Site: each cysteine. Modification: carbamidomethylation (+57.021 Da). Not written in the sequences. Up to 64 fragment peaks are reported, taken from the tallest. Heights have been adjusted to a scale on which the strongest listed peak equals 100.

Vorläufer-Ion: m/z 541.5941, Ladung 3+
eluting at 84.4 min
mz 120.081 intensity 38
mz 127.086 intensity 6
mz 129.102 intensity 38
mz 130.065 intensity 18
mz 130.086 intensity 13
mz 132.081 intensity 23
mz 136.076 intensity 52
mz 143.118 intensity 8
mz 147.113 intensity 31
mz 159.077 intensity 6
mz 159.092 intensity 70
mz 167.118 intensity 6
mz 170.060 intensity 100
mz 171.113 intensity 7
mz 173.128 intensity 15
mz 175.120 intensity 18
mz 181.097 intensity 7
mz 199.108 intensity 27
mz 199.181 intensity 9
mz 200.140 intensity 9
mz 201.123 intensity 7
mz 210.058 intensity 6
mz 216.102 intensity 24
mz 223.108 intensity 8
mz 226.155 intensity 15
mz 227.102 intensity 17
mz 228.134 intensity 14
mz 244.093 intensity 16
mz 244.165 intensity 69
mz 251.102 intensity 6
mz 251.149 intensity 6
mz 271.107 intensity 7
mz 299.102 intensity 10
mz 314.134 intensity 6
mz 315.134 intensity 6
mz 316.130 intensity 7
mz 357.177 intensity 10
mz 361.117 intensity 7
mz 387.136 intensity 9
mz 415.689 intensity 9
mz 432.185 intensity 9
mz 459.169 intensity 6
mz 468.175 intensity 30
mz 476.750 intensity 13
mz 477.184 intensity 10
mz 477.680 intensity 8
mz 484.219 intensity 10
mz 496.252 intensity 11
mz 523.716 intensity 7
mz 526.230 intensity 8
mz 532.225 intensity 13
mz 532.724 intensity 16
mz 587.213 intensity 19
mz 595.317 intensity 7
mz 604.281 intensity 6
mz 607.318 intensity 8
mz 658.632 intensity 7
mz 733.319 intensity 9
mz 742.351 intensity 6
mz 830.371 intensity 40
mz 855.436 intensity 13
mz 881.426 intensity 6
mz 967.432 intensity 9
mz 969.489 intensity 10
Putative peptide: WENLLHPECAEPK 99%
Mods: only the fixed ones
Monoisotopic mass: 1621.7559 Da
Mass error: +2.8 ppm
Cleavages seen: 7 of 12
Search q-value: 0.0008
From protein: Probable holocytochrome-c-type synthase (cchl-1, P53703)
Taxon: Caenorhabditis elegans
Precursor neutral mass: 1621.760 Da
Residues the ladder does not order: W1-E2, N3-L5, C9-E11
What each peak is:
147.113	y1
244.165	y2
604.281	y5
733.319	y6
830.371	y7
415.689	y7^2
967.432	y8
484.219	y8^2
316.130	b2
129.102	y1-H2O
130.086	y1-NH3
226.155	y2-H2O
526.230	b4-NH3
357.177	internal ENL
361.117	internal ECA
387.136	internal PEC
587.213	internal PECAE
159.092	imm. W

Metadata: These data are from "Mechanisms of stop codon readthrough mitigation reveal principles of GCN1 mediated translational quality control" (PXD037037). Species in the dataset: Caenorhabditis elegans and Homo sapiens. Proteins were proteolysed with trypsin. How were the spectra acquired? On Q Exactive HF, using HCD.